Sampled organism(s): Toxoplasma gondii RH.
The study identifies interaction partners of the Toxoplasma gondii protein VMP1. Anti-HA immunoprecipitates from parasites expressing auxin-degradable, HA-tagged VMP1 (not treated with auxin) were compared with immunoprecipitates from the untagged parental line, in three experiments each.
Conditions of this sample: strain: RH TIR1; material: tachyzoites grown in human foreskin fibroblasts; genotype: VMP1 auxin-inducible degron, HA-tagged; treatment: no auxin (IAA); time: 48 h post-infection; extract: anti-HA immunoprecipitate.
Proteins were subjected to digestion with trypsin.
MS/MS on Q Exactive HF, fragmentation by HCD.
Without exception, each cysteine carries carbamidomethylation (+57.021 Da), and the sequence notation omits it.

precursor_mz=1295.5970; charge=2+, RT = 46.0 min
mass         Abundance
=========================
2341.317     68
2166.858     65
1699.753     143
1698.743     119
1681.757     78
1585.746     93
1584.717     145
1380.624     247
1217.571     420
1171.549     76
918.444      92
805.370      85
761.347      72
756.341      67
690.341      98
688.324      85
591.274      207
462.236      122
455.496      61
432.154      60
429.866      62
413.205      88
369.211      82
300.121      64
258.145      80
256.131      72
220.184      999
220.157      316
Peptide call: SVSLTCMINGFYPSDIS(fo)VEWEK (low, 40%)
Peaks accounted for: {"b_3-H2O": 256.13, "y_2-H2O": 258.15, "b_4-H2O": 369.21, "y_3": 462.24, "y_4": 591.27, "y_5": 690.34, "y_6": 805.37, "y_7": 918.44, "y_10": 1217.57, "y_11": 1380.62, "y_13": 1584.72, "y_14-NH3": 1681.76, "y_14": 1698.74, "y_14 M+1": 1699.75}